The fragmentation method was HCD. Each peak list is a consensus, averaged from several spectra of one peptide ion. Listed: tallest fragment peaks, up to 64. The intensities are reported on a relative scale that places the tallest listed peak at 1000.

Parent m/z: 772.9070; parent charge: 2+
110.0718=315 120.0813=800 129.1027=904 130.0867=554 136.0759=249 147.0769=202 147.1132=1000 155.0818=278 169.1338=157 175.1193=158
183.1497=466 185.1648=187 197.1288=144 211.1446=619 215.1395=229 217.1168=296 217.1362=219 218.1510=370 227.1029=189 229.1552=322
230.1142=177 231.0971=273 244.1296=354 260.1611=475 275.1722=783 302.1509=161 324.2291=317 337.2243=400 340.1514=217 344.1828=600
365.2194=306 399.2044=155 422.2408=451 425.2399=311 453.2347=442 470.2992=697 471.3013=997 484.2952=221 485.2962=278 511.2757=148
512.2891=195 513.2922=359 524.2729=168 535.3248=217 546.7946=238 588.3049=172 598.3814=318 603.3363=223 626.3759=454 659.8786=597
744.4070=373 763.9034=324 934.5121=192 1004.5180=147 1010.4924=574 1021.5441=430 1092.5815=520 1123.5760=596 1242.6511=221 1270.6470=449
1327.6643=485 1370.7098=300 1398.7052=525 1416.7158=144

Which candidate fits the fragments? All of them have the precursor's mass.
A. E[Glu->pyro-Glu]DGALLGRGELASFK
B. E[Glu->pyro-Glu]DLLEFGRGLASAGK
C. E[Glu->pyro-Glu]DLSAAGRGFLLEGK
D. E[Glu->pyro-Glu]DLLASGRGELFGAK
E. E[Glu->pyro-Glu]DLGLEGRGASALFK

(D)
Matched fragment ions of the b and y series: 3 for A, 10 for B, 5 for C, 20 for D and 6 for E.

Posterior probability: 0.99
Peaks accounted for: 147.1132 (y1 +K), 218.1510 (y2 +A), 275.1722 (y3 +G), 422.2408 (y4 +F), 535.3248 (y5 +L), 934.5121 (y9), 1021.5441 (y10 +S), 511.2757 (y10²⁺), 1092.5815 (y11 +A), 546.7946 (y11²⁺), 603.3363 (y12²⁺ +L), 659.8786 (y13²⁺ +L), 340.1514 (b3 +E[Glu->pyro-Glu]DL), 453.2347 (b4 +L), 524.2729 (b5 +A), 1010.4924 (b10), 1123.5760 (b11 +L), 1270.6470 (b12 +F), 1327.6643 (b13 +G), 1398.7052 (b14 +A), 129.1027 (y1-H2O), 130.0867 (y1-NH3), 1004.5180 (y10-NH3), 425.2399 (a4), 1242.6511 (a12), 1370.7098 (a14), 763.9034 (precursor-H2O²⁺), 120.0813 (imm F)